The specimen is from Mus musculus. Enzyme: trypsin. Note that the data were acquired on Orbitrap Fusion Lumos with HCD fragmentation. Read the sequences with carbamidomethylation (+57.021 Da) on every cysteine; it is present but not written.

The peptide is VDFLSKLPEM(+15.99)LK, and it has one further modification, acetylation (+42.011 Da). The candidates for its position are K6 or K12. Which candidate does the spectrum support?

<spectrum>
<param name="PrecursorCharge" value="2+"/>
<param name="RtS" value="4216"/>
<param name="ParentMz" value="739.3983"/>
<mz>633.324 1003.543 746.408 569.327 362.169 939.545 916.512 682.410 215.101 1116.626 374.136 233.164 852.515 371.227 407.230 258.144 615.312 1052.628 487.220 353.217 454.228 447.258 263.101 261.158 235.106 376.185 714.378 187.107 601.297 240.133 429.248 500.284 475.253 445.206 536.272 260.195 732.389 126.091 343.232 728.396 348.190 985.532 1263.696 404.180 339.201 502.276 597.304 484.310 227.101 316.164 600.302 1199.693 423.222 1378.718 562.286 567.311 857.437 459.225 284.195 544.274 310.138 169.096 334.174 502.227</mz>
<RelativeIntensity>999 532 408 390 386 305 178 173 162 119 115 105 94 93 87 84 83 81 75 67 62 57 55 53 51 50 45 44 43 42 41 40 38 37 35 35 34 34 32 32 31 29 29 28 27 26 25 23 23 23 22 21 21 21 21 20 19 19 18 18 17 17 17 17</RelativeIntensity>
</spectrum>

The modification is on K6: VDFLSK(+42.01)LPEM(+15.99)LK. With the modification on K6 there is a fit to y3 at 407.230, y5 at 633.324 and y6 at 746.408; with it on K12 there is not.

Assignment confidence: very likely, 90%
Fragment annotation: 126.091 imm(K(ac)-17), 187.107 a2, 215.101 b2, 227.101 int. PE, 233.164 int. FL-28, 235.106 int. DF-28, 240.133 int. SK(+42.01)-18, 258.144 int. SK(+42.01), 260.195 y2, 261.158 int. FL, 263.101 int. DF, 284.195 int. K(+42.01)L, 334.174 a3, 343.232 y3-64, 348.190 int. FLS, 353.217 int. LSK(+42.01)-18, 362.169 b3, 371.227 int. LSK(+42.01), 374.136 int. PEM(+15.99), 376.185 int. DFL, 407.230 y3, 447.258 a4, 475.253 b4, 484.310 int. LSK(+42.01)L, 487.220 int. LPEM(+15.99), 502.276 y8^2, 536.272 y4, 544.274 b5-18, 562.286 b5, 569.327 y5-64, 601.297 b10-17^2, 615.312 y5-18, 633.324 y5, 682.410 y6-64, 714.378 b6-18, 728.396 y6-18, 732.389 b6, 746.408 y6, 852.515 y7-64, 916.512 y7, 939.545 y8-64, 985.532 y8-18, 1003.543 y8, 1052.628 y9-64, 1116.626 y9, 1199.693 y10-64, 1263.696 y10, 1378.718 y11